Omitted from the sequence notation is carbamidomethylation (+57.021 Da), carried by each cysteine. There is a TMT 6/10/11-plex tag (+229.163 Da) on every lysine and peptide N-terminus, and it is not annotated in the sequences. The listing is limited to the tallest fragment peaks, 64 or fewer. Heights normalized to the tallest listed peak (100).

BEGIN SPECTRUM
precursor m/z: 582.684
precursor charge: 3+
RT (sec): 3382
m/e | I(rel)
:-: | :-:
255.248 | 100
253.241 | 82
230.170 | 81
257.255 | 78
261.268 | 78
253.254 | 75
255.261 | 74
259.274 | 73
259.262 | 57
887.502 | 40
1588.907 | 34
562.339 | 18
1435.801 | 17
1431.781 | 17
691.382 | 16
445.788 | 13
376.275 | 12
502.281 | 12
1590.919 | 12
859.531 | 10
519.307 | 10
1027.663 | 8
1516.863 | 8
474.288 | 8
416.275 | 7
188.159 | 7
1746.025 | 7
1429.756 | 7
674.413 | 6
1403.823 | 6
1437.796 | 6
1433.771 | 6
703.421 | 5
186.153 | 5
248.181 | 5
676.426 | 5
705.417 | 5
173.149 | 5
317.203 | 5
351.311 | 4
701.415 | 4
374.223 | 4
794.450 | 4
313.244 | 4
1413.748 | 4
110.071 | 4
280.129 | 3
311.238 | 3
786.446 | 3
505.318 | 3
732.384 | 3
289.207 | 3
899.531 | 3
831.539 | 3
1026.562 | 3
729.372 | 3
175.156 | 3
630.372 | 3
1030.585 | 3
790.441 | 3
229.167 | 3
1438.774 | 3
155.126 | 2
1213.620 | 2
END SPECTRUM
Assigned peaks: 376.275: y1 | 505.318: y2 | 562.339: y3 | 691.382: y4 | 887.502: y6 | 317.203: b1 | 374.223: b2 | 502.281: b3 | 859.531: b4 | 289.207: a1 | 474.288: a3 | 831.539: a4 | 1746.025: p | 230.170: cleaved tag
Best hit: SGQKPVEGEK
Estimated confidence: 90%
Chemical formula: C68[13C]12H135N16[15N]3O23; Bonds covered: 8 of 9; Residues the ladder does not order: P5-V6

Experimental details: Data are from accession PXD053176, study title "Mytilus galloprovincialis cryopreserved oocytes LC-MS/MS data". Sample organism: Mytilus galloprovincialis. Recorded for this sample: material: oocytes; multiplexed conditions: seawater control, DMSO 1.5 M, ethylene glycol 1.5 M, each cryoprotectant with flash freezing or monitored slow freezing; fraction: 4. Proteins were cut into peptides with trypsin. MS used: LTQ Orbitrap Elite.